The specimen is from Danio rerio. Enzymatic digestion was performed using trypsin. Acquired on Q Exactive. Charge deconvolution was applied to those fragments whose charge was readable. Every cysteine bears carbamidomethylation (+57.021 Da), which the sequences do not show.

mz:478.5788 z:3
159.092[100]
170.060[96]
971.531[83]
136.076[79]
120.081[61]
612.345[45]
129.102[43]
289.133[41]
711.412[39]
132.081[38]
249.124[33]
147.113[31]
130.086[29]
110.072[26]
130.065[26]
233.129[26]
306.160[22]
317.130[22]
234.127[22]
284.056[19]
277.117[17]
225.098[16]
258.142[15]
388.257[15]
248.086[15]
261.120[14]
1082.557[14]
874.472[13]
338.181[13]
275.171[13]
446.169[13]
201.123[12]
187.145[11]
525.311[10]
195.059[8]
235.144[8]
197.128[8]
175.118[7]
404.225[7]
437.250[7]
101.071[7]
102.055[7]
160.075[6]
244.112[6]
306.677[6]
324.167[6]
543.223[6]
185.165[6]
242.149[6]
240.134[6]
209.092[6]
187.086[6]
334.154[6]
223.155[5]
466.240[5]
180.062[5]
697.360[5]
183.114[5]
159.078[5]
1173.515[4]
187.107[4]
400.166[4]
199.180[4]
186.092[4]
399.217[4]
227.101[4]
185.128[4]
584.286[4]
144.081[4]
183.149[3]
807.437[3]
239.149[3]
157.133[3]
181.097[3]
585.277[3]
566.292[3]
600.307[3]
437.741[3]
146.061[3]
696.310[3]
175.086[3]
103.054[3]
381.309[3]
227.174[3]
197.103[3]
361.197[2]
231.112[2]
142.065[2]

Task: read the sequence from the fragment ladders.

Precursor m/z = 478.5788, charge = 3+, neutral mass = 1432.715 Da.

y ions: C-terminus first, starting mass water plus a proton (19.018):
y1 147.113: +128.095 = K
y2 275.171: +128.058 = Q
y3 388.257: +113.086 = L/I
y4 525.311: +137.054 = H
y5 612.345: +87.034 = S
y6 711.412: +99.067 = V
y7 874.472: +163.060 = Y
y8 971.531: +97.059 = P
Difference between MH+ and the last y ion: 462.19 = an unassigned stretch

From these steps alone: {462.19}PYVSHLQK. L stands for leucine or isoleucine, which have the same mass.

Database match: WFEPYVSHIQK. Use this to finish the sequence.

WFE weighs 462.190, for the gap of 462.19.
Total: 1432.714 Da calculated, 1432.715 Da from the precursor.

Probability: 0.99
Matched peaks:
* 159.092 = W immonium
* 971.531 = y8
* 136.076 = Y immonium
* 120.081 = F immonium
* 612.345 = y5
* 129.102 = y1-18
* 711.412 = y6
* 249.124 = internal FE-28
* 147.113 = y1
* 130.086 = y1-17
* 110.072 = H immonium
* 306.160 = a2
* 277.117 = internal FE
* 225.098 = internal SH
* 258.142 = y2-17
* 388.257 = y3
* 1082.557 = y9-18
* 874.472 = y7
* 338.181 = internal SHI
* 275.171 = y2
* 525.311 = y4
* 437.250 = internal VSHI
* 101.071 = Q immonium
* 102.055 = E immonium
* 306.677 = y5^2
* 324.167 = internal VSH
* 242.149 = internal IQ
* 209.092 = internal EP-18
* 334.154 = b2
* 466.240 = internal SHIQ
* 697.360 = internal PYVSHI
* 187.107 = internal VS
* 227.101 = internal EP
* 437.741 = y7^2
* 197.103 = internal SH-28